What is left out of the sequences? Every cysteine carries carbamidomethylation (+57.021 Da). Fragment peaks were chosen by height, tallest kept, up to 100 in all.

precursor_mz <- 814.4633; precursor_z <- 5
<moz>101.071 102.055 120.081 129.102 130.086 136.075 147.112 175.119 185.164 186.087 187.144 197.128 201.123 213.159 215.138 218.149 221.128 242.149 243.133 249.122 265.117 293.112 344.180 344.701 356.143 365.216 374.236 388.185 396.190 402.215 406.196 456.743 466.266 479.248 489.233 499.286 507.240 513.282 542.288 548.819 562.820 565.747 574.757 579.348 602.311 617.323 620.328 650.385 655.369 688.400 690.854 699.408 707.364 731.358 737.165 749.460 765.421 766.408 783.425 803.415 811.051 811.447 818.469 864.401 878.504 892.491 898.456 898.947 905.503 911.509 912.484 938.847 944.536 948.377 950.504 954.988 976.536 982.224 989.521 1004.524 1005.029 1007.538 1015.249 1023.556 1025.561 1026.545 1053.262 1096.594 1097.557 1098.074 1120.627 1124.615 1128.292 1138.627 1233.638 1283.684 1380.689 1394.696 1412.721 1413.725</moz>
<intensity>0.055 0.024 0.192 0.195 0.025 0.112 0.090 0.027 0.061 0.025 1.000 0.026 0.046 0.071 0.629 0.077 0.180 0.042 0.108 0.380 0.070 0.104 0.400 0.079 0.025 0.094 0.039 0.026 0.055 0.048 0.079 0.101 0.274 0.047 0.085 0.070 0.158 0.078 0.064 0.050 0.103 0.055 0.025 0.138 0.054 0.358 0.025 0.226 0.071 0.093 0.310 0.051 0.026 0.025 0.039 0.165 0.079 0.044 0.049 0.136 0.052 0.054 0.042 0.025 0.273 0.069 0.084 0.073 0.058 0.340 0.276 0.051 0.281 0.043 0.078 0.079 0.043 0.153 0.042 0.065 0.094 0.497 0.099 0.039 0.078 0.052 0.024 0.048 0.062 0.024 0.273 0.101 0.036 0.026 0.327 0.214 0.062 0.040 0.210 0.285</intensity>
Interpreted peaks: 101.071: immonium Q, 102.055: immonium E, 120.081: immonium F, 129.102: y1-H2O, 130.086: y1-NH3, 147.112: y1, 201.123: a2, 344.701: y6²⁺, 374.236: y3, 402.215: y7²⁺, 456.743: b8²⁺, 513.282: b9²⁺, 542.288: b5, 562.820: b10²⁺, 655.369: b6, 688.400: y6, 749.460: b21³⁺, 765.421: b7-H2O, 766.408: b7-NH3, 783.425: b7, 803.415: y7, 811.051: prec-NH3⁵⁺, 811.447: b16-NH3²⁺, 892.491: y23³⁺, 911.509: y24³⁺, 912.484: b8, 944.536: y25³⁺, 950.504: y8, 982.224: y26³⁺, 1007.538: b9-H2O, 1015.249: y27³⁺, 1023.556: y17-H2O²⁺, 1025.561: b9, 1097.557: y9, 1124.615: b10, 1138.627: y30³⁺
Putative peptide: LDKGQIQEIVLVGGSTRIPKIQKLLQDFFN[Deamidated]GKELNK - 90%
Chemical formula: C184H307N49O54
Intensity explained: 33%
Source protein: Heat shock-related 70 kDa protein 2 (HSPA2, P54652)
Residues: 329-364

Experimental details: The material is from Homo sapiens. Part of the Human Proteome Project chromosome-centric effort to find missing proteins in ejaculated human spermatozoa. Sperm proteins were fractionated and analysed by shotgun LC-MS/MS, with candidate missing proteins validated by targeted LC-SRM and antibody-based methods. Sample details: material: ejaculated spermatozoa. Protease used: trypsin. For these spectra the fragmentation method was HCD.